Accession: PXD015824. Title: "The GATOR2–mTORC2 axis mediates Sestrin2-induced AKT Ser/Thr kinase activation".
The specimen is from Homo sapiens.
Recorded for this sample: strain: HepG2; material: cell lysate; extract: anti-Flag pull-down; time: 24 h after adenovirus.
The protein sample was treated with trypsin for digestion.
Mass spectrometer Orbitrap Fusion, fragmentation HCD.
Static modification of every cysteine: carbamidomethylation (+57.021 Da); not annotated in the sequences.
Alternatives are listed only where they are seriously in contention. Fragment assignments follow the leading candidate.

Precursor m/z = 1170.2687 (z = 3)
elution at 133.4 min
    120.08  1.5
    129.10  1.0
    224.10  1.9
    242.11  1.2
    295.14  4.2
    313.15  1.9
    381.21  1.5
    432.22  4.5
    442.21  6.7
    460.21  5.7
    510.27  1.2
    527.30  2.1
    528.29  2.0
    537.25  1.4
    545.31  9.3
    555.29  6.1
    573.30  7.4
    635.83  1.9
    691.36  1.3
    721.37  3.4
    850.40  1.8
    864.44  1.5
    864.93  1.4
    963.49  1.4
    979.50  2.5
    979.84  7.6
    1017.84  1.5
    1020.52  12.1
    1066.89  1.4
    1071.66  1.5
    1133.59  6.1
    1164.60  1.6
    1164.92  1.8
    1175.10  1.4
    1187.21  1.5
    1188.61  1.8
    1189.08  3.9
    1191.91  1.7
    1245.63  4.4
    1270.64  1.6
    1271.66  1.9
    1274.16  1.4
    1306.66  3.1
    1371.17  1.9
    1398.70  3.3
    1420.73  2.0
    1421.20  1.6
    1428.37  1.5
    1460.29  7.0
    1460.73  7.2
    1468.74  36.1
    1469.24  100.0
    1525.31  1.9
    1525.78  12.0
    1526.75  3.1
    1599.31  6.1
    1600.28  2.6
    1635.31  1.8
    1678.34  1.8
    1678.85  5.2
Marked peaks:
| m/z | ion |
|---|---|
| 537.25 | y5 |
| 721.37 | y7 +AL |
| 850.40 | y8 +E |
| 963.49 | y9 +L |
| 1020.52 | y10 +G |
| 1133.59 | y11 +L |
| 1270.64 | y12 +H |
| 635.83 | y12++ |
| 1398.70 | y13 +Q |
| 864.44 | y16++ +SLE |
| 1468.74 | y27++ |
| 1525.31 | y28++ +I |
| 242.11 | b3 +GPS |
| 313.15 | b4 +A |
| 460.21 | b5 +F |
| 573.30 | b6 +I |
| 1188.61 | b22++ |
| 691.36 | y13-NH3++ |
| 224.10 | b3-H2O |
| 295.14 | b4-H2O |
| 442.21 | b5-H2O |
| 555.29 | b6-H2O |
| 1421.20 | b27-H2O++ |
| 432.22 | a5 |
| 545.31 | a6 |
| 1164.60 | p-NH3+++ |
| 120.08 | Imm-F |
| 1469.24 | y27++ iso1 |
Peptide: GPSAFIPVEEVLREGAESLEQHLGLEALMSSGR (confidence 0.90)
PTMs: none
Elemental formula: C152H246N42O51S
Calculated mass: 3507.7668 Da
Backbone bonds with an ion: 13 of 32
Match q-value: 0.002
Measured neutral mass: 3507.784 Da
Stretches of unproven order: G1-S3, P7-E17, S18-E20, A27-L28, M29-R33